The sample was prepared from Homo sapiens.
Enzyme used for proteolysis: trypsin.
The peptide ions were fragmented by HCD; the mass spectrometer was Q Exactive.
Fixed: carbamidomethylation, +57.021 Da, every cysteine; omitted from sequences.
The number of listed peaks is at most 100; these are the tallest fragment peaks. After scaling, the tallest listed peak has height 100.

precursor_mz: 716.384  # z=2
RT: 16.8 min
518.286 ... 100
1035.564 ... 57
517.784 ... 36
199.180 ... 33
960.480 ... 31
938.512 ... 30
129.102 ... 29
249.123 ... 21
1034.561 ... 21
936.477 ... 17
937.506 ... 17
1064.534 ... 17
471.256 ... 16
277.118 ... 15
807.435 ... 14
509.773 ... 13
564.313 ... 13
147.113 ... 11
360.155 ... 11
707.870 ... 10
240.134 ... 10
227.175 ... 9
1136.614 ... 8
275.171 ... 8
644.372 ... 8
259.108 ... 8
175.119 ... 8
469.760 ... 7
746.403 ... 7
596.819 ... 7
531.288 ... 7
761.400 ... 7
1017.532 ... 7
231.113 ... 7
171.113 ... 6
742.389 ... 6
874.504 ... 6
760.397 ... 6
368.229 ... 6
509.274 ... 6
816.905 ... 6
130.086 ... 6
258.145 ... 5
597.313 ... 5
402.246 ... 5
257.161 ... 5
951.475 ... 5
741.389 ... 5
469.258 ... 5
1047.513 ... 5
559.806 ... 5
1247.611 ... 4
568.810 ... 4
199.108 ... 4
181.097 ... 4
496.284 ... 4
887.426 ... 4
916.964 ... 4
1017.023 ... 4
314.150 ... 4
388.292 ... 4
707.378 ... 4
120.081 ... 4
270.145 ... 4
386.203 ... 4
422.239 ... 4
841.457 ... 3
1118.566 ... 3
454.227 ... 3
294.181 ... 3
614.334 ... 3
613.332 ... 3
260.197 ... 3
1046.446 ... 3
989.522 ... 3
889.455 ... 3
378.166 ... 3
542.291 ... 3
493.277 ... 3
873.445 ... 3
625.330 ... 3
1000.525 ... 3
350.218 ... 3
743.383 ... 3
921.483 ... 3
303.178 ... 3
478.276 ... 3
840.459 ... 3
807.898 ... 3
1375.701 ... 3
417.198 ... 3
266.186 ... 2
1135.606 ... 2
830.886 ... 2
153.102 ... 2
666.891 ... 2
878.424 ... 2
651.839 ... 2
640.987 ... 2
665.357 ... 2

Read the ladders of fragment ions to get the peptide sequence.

Neutral mass 1430.753 Da (precursor m/z 716.384, 2+).

Series: y; read from: C-terminus; start: water plus a proton (19.018):
y1 175.119: +156.101 = R
y2 303.178: +128.059 = Q
y3 402.246: +99.068 = V
y4 531.288: +129.042 = E
y5 644.372: +113.084 = L/I
y6 807.435: +163.063 = Y
y7 936.477: +129.042 = E
y8 1064.534: +128.057 = Q
MH+ exceeds the last y ion by 367.23, corresponding to a stretch that the mass alone does not identify

Reading the b ions from the N-terminus, with a proton (1.007) as the start:
b ion 240.134: +239.127 = a stretch that the mass alone does not identify
b ion 368.229: +128.095 = K
b ion 496.284: +128.055 = Q
b ion 625.330: +129.046 = E

That gives [239.127 Da]KQEYLEVQR; these steps do not settle the rest. Any L could be I.

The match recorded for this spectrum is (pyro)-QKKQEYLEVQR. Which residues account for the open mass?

(pyro)-QK weighs 239.127, for the gap of 239.127.
Calculated mass 1430.752 Da; observed 1430.753 Da.

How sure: very high, 99%
Explained peaks: 175.12 is y1 | 303.18 is y2 | 402.25 is y3 | 531.29 is y4 | 644.37 is y5 | 807.44 is y6 | 936.48 is y7 | 1064.53 is y8 | 596.82 is y9^2 | 240.13 is b2 | 368.23 is b3 | 496.28 is b4 | 625.33 is b5 | 1047.51 is y8-NH3 | 350.22 is b3-H2O | 478.28 is b4-H2O | 707.38 is parent-H2O^2 | 707.87 is parent-NH3^2